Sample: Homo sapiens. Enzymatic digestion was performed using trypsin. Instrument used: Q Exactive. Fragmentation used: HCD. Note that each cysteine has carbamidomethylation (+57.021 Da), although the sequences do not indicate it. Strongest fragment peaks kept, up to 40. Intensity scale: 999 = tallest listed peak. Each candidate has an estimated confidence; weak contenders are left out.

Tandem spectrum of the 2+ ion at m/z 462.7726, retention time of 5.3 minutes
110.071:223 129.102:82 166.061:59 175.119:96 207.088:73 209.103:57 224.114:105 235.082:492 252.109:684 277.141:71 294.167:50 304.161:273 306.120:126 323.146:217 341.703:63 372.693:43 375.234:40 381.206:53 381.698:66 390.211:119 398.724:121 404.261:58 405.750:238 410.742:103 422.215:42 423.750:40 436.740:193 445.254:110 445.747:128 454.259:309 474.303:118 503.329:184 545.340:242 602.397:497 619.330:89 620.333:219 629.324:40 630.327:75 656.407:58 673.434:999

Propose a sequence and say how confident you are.
- NHAVVTRK (confidence 0.99)

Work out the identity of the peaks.
110.071 [Imm-H]; 129.102 [y1-H2O+]; 209.103 [internal-HA]; 224.114 [a2+]; 235.082 [b2-NH3+]; 252.109 [b2+]; 306.120 [b3-NH3+]; 323.146 [b3+]; 381.206 [b7-NH3++]; 404.261 [y3+]; 405.750 [y7++]; 422.215 [b4+]; 454.259 [precursor-NH3++]; 503.329 [y4+]; 602.397 [y5+]; 656.407 [y6-NH3+]; 673.434 [y6+]